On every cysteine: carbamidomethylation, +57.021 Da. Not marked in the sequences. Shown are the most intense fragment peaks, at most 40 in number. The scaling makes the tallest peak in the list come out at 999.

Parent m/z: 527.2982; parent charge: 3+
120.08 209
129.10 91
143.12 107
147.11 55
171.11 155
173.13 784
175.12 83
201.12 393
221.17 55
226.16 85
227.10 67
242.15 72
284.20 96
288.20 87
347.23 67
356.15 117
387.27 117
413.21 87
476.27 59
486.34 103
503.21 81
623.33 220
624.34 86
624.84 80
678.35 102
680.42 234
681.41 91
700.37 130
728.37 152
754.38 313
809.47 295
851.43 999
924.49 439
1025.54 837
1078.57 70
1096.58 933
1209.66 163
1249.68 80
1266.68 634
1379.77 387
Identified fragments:
y1 +R: 175.12
y2 +I: 288.20
y3 +V: 387.27
y4 +V: 486.34
y6 +GH: 680.42
y7 +E: 809.47
y8 +D: 924.49
y9 +T: 1025.54
y10 +A: 1096.58
y11 +L: 1209.66
y12 +G: 1266.68
y13 +L: 1379.77
b2 +SL: 201.12
y10-H2O: 1078.57
y12-H2O²⁺: 624.84
a2: 173.13
internal-LG-CO: 143.12
internal-LG: 171.11
internal-GLA: 242.15
internal-LLG: 284.20
Match: SLLGLATDEGHVVIR, firm, 99%
Mods: none
Calculated monoisotopic mass: 1578.8730 Da
Precursor error: -0.1 ppm
Share of listed intensity explained: 66%
Bond coverage: 12 of 14
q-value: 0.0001
Organism: Trichoplusia ni
Measured neutral mass: 1578.873 Da
Residues the ladder does not order: S1-L2, G10-H11

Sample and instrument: Species in the dataset: Spodoptera frugiperda and Trichoplusia ni. Sample conditions: strain: High Five; material: cells; extract: tryptic peptides, high pH reversed-phase prefractionated; method: MaxQuant Andromeda peak list, HCD FTMS. Proteolytic enzyme: trypsin. Fragments with a clear isotope pattern were recalculated as singly charged ions.